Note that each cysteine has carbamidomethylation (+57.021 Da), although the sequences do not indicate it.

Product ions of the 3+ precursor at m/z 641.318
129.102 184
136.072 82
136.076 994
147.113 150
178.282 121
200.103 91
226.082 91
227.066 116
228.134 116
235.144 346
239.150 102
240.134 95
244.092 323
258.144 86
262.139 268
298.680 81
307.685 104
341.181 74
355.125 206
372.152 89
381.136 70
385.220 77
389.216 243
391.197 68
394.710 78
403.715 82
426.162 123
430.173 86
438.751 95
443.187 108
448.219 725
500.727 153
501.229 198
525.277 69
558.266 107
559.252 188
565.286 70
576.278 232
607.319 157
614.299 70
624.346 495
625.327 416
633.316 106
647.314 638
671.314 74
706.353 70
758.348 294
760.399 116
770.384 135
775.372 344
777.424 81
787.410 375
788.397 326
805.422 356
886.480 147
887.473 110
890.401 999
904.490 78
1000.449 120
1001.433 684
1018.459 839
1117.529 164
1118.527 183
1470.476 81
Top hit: QKQTGVYVQDQAQWDK
Match probability: 99%
PTMs: none
Cleavages seen: 10 of 15
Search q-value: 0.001
Protein: Ferrichrome outer membrane transporter/phage receptor (fhuA, P06971)
Location: 462-477
Precursor neutral mass: 1920.932 Da
Explained peaks:
129.10 y1-H2O
136.08 Y immonium
147.11 y1
200.10 QA internal
228.13 VQ internal
239.15 b2-H2O
240.13 b2-NH3
244.09 QD internal
258.14 TGV internal
262.14 y2
372.15 QDQ internal
385.22 b3
391.20 YVQ internal
430.17 QWD internal
443.19 QDQA internal
448.22 y3
500.73 y8-H2O^2+
525.28 b5-H2O
558.27 y4-H2O
559.25 y4-NH3
565.29 b10-H2O^2+
576.28 y4
624.35 b6-H2O
625.33 b6-NH3
647.31 y5
758.35 y6-NH3
775.37 y6
777.42 a7
787.41 b7-H2O
788.40 b7-NH3
805.42 b7
886.48 b8-H2O
890.40 y7
904.49 b8
1000.45 y8-H2O
1001.43 y8-NH3
1018.46 y8
1117.53 y9
1118.53 y9 M+1

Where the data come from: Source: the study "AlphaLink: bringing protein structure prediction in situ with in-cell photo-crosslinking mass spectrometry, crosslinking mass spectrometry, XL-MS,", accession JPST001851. The sample originates from Escherichia coli. Sample conditions: run type: fraction series; strain: K12; material: cells; treatment: photo-leucine labelling and in-cell UV crosslinking; dose: 0.75 mM photo-leucine; time: 22 h growth; medium: M9 minimal medium with 0.2% glucose; extract: membrane fraction, crosslinked peptides enriched by SCX and SEC; fraction: SCX18_SEC6. Digestion protease: trypsin. Instrument for these spectra: Orbitrap Fusion Lumos.